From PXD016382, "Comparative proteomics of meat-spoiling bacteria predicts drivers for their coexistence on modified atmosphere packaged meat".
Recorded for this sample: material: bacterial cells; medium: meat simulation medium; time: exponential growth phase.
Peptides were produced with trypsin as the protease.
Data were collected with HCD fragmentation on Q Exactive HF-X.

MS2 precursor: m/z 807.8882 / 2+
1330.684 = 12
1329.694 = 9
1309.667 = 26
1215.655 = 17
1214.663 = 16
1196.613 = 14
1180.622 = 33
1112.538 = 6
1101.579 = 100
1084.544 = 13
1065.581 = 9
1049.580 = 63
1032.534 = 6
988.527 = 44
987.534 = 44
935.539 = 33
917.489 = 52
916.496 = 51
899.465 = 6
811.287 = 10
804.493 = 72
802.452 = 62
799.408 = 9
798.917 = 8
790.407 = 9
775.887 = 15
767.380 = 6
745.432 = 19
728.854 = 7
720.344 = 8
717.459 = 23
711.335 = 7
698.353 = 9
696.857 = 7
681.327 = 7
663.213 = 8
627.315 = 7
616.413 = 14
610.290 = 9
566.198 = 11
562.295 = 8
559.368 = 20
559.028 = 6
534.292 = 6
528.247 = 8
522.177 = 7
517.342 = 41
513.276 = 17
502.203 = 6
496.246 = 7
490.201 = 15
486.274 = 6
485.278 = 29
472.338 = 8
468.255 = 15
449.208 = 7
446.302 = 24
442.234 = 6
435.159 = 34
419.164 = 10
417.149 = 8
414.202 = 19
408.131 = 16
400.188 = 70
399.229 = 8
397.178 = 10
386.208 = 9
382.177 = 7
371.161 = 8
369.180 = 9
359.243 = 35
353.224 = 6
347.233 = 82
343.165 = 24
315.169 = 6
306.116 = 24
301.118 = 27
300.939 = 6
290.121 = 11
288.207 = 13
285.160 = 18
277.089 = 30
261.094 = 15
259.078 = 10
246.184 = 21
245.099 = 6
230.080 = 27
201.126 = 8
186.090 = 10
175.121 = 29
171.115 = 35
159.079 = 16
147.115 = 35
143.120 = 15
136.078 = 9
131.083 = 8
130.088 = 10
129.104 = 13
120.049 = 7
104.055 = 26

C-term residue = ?
Lysine, symbol K.

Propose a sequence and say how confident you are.
SAM[+15.9949]EMNMSTVAVTVK
Estimated probability: 99%
Also possible: none

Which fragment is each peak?
347.23  y3+
804.49  y8+
1049.58  y10+
517.34  y5+
147.12  y1+
435.16  b4+
1180.62  y11+
935.54  y9+
104.06  Imm-M
1309.67  y12+
446.30  y4+
306.12  b3+
717.46  y7+
246.18  y2+
408.13  M[+15.9949]EM internal
159.08  b2+
775.89  prec-CH4SO++
616.41  y6+
129.10  y1-H2O+
566.20  b5+
811.29  b7+
130.09  y1-NH3+
131.08  a2+
417.15  b4-H2O+
720.34  y13-NH3++
371.16  b4-CH4SO+
696.86  y13-CH4SO++
728.85  y13++
522.18  M[+15.9949]EMN internal
502.20  b5-CH4SO+

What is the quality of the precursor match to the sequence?
Theory gives m/z 807.8804; the error is then +9.6 ppm.

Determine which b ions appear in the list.
b2, b3, b4, b5 and b7.

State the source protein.
Small ribosomal subunit protein uS11 (rpsK, A0AB35G0P9, Leuconostoc gelidum), residues 72 to 86.